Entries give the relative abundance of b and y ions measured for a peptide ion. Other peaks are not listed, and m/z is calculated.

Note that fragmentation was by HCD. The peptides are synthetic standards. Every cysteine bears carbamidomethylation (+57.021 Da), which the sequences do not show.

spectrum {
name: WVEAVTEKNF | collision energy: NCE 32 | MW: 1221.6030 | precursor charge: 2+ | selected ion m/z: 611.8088
|Product m/z|Int. [%]|Annotation|
|---:|---:|---:|
|166.086|46|y1|
|280.129|27|y2|
|286.155|98|b2|
|369.195|3|y6^2+|
|408.224|90|y3|
|415.198|43|b3|
|486.235|32|b4|
|537.267|33|y4|
|585.303|9|b5|
|638.314|72|y5|
|737.383|37|y6|
|808.420|38|y7|
|937.463|100|y8|
|1036.531|26|y9|
|1057.531|6|b9|
}

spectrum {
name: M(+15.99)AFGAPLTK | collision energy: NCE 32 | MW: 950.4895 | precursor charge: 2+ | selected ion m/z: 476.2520
|Product m/z|Int. [%]|Annotation|
|---:|---:|---:|
|147.113|24|y1|
|219.080|57|b2|
|229.652|1|y4^2+|
|248.160|44|y2|
|361.245|6|y3|
|366.148|28|b3|
|367.216|6|y7^2+|
|423.170|2|b4|
|458.297|100|y4|
|494.207|4|b5|
|529.334|14|y5|
|586.356|92|y6|
|704.344|1|b7|
|733.424|85|y7|
|804.461|24|y8|
}

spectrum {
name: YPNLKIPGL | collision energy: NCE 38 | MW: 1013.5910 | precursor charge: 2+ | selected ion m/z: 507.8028
|Product m/z|Int. [%]|Annotation|
|---:|---:|---:|
|132.102|13|y1|
|189.123|7|y2|
|261.123|13|b2|
|286.176|100|y3|
|375.166|8|b3|
|399.260|13|y4|
|426.271|24|y8^2+|
|488.250|7|b4|
|527.355|8|y5|
|616.345|6|b5|
|640.439|7|y6|
|729.429|7|b6|
|754.482|9|y7|
}

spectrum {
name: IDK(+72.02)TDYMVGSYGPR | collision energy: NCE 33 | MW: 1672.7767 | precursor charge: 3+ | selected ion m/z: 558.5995
|Product m/z|Int. [%]|Annotation|
|---:|---:|---:|
|175.119|11|y1|
|229.118|4|b2|
|246.632|1|y4^2+|
|272.172|4|y2|
|290.148|1|y5^2+|
|329.193|15|y3|
|368.193|1|y7^2+|
|429.234|7|b3|
|492.257|12|y4|
|530.282|2|b4|
|579.289|15|y5|
|636.310|100|y6|
|645.309|9|b5|
|735.378|37|y7|
|808.372|14|b6|
|866.419|5|y8|
|939.413|7|b7|
}

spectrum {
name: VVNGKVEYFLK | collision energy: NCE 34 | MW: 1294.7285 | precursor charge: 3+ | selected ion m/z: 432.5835
|Product m/z|Int. [%]|Annotation|
|---:|---:|---:|
|147.113|100|y1|
|199.144|9|b2|
|204.136|27|y3^2+|
|249.655|13|b5^2+|
|260.197|32|y2|
|370.208|8|b4|
|407.265|24|y3|
|498.303|67|b5|
|570.329|20|y4|
|699.371|15|y5|
|798.440|49|y6|
}

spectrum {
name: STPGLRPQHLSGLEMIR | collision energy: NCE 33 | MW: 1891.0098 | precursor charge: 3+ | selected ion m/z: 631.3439
|Product m/z|Int. [%]|Annotation|
|---:|---:|---:|
|175.119|8|y1|
|189.087|9|b2|
|288.203|1|y2|
|419.243|4|y3|
|487.762|2|b9^2+|
|528.287|3|y9^2+|
|544.304|1|b10^2+|
|548.286|4|y4|
|612.346|1|b6|
|640.843|1|y11^2+|
|661.370|2|y5|
|718.392|14|y6|
|718.893|2|y12^2+|
|775.435|4|y13^2+|
|803.946|18|y14^2+|
|805.424|45|y7|
|837.458|4|b8|
|852.472|100|y15^2+|
|918.508|12|y8|
|974.517|2|b9|
|1055.567|1|y9|
|1280.678|3|y11|
}